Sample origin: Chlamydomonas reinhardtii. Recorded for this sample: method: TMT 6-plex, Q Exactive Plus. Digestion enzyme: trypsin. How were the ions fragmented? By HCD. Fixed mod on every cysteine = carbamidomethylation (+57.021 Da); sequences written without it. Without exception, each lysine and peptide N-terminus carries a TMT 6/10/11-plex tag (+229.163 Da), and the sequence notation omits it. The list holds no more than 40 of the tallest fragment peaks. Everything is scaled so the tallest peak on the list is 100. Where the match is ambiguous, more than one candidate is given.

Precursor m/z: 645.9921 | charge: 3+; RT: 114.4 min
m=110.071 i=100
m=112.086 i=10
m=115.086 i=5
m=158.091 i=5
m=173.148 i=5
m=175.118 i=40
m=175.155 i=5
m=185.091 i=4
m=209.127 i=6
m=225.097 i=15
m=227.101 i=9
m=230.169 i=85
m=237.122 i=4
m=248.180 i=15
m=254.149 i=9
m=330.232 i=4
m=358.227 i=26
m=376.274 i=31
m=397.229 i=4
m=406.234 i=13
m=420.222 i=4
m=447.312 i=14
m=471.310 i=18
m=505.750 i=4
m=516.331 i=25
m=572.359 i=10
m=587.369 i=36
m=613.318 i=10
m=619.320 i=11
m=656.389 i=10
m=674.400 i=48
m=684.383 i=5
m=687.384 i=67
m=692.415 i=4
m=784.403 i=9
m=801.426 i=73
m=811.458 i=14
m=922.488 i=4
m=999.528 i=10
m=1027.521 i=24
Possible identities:
* QLTDNPEHSAS(ph)AK | confident
PTMs: phosphorylation on S11; Explained intensity: 79%; Protein: non-specific serine/threonine protein kinase (CHLRE_06g302800v5, A8INH4); Protein positions: 273-285; Neutral mass: 1934.954 Da
Assignments: 110.071 [immonium H]; 225.097 [internal HS]; 227.101 [internal PE]; 230.169 [cleaved tag]; 330.232 [a1]; 358.227 [b1]; 376.274 [y1]; 406.234 [y6-H3PO4^2]; 447.312 [y2]; 471.310 [b2]; 516.331 [y3-H3PO4]; 572.359 [b3]; 587.369 [y4-H3PO4]; 674.400 [y5-H3PO4]; 687.384 [b4]; 784.403 [b5-NH3]; 801.426 [b5]; 811.458 [y6-H3PO4]; 999.528 [a7]; 1027.521 [b7]